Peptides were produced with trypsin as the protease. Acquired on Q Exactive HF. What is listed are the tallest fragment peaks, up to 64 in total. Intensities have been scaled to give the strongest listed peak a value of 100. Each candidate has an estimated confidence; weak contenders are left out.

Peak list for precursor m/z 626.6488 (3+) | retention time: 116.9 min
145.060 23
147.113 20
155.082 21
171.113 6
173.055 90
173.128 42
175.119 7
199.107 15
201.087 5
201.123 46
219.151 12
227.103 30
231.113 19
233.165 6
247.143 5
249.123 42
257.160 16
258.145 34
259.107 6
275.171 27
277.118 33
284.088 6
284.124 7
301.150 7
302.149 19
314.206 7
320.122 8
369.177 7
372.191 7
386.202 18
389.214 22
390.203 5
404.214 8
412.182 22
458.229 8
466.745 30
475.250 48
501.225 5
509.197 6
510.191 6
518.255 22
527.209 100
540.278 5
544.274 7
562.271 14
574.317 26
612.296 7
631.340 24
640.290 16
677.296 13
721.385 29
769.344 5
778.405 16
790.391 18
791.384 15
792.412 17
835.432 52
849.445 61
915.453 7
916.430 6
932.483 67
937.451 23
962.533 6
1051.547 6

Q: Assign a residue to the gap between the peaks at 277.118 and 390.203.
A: A residue mass of 113.084, that of leucine or isoleucine (L/I), matches the observed gap of 113.085.

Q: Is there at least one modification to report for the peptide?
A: No.

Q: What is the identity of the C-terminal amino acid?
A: Lysine, symbol K.

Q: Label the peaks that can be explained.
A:
| m/z | ion |
|---|---|
| 147.113 | y1 |
| 275.171 | y2 |
| 404.214 | y3 |
| 475.250 | y4 |
| 574.317 | y5 |
| 721.385 | y6 |
| 849.445 | y8 |
| 962.533 | y9 |
| 277.118 | b2 |
| 390.203 | b3 |
| 257.160 | y2-H2O |
| 258.145 | y2-NH3 |
| 386.202 | y3-H2O |
| 458.229 | y4-NH3 |
| 259.107 | b2-H2O |
| 372.191 | b3-H2O |
| 249.123 | a2 |
| 284.124 | int PEG |
| 412.182 | int PEGQ |
| 527.209 | int PEGQD |
| 640.290 | int PEGQDI |

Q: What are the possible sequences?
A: EFLPEGQDIGAFVAEQK
Match confidence: very strong
Alternatives: n/a

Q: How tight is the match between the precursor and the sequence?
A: Calc. m/z 626.6475, error +2.1 ppm.

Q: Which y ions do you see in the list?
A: y1, y2, y3, y4, y5, y6, y8 and y9.

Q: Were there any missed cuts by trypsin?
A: No, none.

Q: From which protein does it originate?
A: Eukaryotic translation initiation factor 4 gamma 1 (EIF4G1, Q04637), residues 1405 to 1421.